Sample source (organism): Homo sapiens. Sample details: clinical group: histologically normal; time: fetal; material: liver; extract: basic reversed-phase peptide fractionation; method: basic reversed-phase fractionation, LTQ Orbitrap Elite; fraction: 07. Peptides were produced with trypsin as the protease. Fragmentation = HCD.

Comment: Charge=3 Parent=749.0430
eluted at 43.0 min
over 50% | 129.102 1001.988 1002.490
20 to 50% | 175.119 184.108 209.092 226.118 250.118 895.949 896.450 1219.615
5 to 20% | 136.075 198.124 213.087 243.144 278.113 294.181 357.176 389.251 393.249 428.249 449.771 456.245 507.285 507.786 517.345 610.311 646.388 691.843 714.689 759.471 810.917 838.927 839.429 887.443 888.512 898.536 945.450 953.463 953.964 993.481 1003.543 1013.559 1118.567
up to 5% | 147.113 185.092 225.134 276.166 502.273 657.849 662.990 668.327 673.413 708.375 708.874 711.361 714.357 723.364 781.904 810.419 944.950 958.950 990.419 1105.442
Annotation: {"y1": 175.119, "b2-H2O": 225.134, "b2-NH3": 226.118, "b2": 243.144, "y7(2+)": 449.771, "y8(2+)": 507.285, "y8(2+) iso1": 507.786, "y11(2+)": 657.849, "y18(3+)": 668.327, "y5-NH3": 673.413, "y12(2+)": 708.375, "y12(2+) iso1": 708.874, "y13(2+)": 781.904, "y14(2+)": 810.419, "y14(2+) iso1": 810.917, "y15(2+)": 838.927, "y15(2+) iso1": 839.429, "y16-NH3(2+)": 887.443, "y16(2+)": 895.949, "y16(2+) iso1": 896.450, "y7": 898.536, "y17-NH3(2+)": 944.950, "y17-NH3(2+) iso1": 945.450, "y17(2+)": 953.463, "y17(2+) iso1": 953.964, "y18-NH3(2+)": 993.481, "y18(2+)": 1001.988, "y18(2+) iso1": 1002.490, "y8": 1013.559}
Top hit: NKPDNGGFTSVDDAHFLVRR
P(correct): 0.99
Formula: C97H149N31O31
Theoretical neutral mass: 2244.1036 Da
Precursor mass error: +1.6 ppm
Observed mass: 2244.107 Da